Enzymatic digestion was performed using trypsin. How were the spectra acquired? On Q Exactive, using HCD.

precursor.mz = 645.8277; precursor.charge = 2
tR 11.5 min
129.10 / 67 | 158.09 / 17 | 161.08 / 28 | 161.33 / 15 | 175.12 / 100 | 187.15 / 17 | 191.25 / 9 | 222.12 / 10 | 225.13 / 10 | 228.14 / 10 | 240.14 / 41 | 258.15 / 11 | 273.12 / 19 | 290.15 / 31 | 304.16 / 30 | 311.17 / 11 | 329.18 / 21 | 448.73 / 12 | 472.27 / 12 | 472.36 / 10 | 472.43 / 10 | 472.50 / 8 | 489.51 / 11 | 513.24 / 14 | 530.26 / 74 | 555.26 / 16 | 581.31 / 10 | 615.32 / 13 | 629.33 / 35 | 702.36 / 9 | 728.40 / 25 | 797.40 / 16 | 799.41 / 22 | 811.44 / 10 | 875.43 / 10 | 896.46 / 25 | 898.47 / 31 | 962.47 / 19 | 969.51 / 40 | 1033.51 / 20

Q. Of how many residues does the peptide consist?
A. 11 amino acid residues.

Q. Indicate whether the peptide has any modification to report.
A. Yes, it carries oxidation on M5.

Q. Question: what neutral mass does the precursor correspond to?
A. 1289.641 Da [(m/z − 1.00728) × 2].

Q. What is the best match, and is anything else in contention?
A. EKASM[+15.9949]VVPEER, probability 0.99

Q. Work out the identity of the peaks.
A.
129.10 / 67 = none | 158.09 / 17 = y1-NH3 | 161.08 / 28 = none | 161.33 / 15 = none | 175.12 / 100 = y1 | 187.15 / 17 = none | 191.25 / 9 = none | 222.12 / 10 = none | 225.13 / 10 = none | 228.14 / 10 = none | 240.14 / 41 = b2-H2O | 258.15 / 11 = b2 | 273.12 / 19 = b5-H2O++ | 290.15 / 31 = none | 304.16 / 30 = y2 | 311.17 / 11 = b3-H2O | 329.18 / 21 = b3 | 448.73 / 12 = none | 472.27 / 12 = none | 472.36 / 10 = none | 472.43 / 10 = none | 472.50 / 8 = none | 489.51 / 11 = none | 513.24 / 14 = y4-NH3 | 530.26 / 74 = y4 | 555.26 / 16 = none | 581.31 / 10 = y10++ | 615.32 / 13 = none | 629.33 / 35 = y5 | 702.36 / 9 = none | 728.40 / 25 = y6 | 797.40 / 16 = none | 799.41 / 22 = none | 811.44 / 10 = y7-CH4SO | 875.43 / 10 = y7 | 896.46 / 25 = none | 898.47 / 31 = y8-CH4SO | 962.47 / 19 = y8 | 969.51 / 40 = y9-CH4SO | 1033.51 / 20 = y9

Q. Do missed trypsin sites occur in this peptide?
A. 1 missed, following K2.

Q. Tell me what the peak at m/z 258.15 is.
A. That's b2 at m/z 258.15, in other words the first 2 residues (EK), charge 1+.

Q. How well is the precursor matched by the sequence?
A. m/z (calc) = 645.8216; error = +9.5 ppm.

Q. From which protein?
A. DNA repair endonuclease XPF (ERCC4, Q92889), residues 636 to 646.